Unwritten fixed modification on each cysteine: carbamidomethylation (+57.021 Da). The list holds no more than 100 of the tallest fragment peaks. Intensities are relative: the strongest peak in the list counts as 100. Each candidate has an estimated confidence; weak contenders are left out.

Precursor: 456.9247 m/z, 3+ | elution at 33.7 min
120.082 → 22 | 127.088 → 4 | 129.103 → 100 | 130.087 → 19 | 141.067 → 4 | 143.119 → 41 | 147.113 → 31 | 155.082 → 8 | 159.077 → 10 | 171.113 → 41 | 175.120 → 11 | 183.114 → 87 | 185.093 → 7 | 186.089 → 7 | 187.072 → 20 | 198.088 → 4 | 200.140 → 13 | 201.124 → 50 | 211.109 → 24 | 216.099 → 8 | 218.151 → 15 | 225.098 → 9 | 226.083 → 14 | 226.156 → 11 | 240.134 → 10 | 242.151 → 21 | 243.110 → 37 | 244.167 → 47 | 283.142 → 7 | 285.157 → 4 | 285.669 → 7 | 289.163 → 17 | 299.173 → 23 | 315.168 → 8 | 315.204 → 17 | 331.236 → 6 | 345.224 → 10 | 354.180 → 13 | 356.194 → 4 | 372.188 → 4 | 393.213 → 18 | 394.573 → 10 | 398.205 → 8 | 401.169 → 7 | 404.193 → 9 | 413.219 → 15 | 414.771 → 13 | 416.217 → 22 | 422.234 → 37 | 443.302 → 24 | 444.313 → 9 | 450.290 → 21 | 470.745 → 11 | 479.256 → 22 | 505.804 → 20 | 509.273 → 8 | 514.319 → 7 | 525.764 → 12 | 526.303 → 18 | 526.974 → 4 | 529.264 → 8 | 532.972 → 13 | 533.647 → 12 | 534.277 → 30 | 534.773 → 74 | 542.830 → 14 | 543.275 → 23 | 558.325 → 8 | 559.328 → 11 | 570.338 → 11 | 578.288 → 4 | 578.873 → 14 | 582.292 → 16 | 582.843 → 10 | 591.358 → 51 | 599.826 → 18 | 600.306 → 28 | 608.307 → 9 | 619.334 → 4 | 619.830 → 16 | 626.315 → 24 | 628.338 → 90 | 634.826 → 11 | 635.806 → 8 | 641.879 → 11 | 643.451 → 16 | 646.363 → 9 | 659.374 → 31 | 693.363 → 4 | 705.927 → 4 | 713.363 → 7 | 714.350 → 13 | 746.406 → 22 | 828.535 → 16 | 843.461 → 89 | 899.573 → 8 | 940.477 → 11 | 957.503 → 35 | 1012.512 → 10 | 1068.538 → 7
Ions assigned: 129.10 is y1-H2O, 130.09 is y1-NH3, 143.12 is a2, 147.11 is y1, 171.11 is b2, 185.09 is int. PS, 200.14 is int. KA, 226.16 is y2-H2O, 242.15 is int. IQ, 243.11 is int. QN, 244.17 is y2, 299.17 is int. GIQ, 315.17 is int. DKA, 315.20 is y3, 356.19 is int. IQN, 401.17 is int. PSTD, 413.22 is int. GIQN, 416.22 is int. TDKA, 422.23 is y8++, 443.30 is y4, 470.75 is y9-NH3++, 479.26 is y9++, 509.27 is b5-NH3, 526.30 is b5, 529.26 is int. PSTDK, 534.28 is y10-H2O++, 534.77 is y10-NH3++, 558.33 is y5, 599.83 is y11++, 619.33 is y12-H2O++, 619.83 is y12-NH3++, 628.34 is y12++, 659.37 is y6, 693.36 is b7-NH3, 746.41 is y7, 843.46 is y8, 940.48 is y9-NH3, 957.50 is y9, 1068.54 is y10-NH3
First choice: LGIQNPSTDKAPK
Match confidence: very strong, 99%
Modifications: none; Precursor mass error: +8.3 ppm; Explained intensity: 55%; Bond coverage: 11 of 12; Protein match: Myosin light chain kinase 2, skeletal/cardiac muscle (MYLK2, Q9H1R3); Position in protein: 10-22; Residues the ladder does not order: I3-Q4

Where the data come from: The sample under study is from Homo sapiens. Fragmentation by HCD.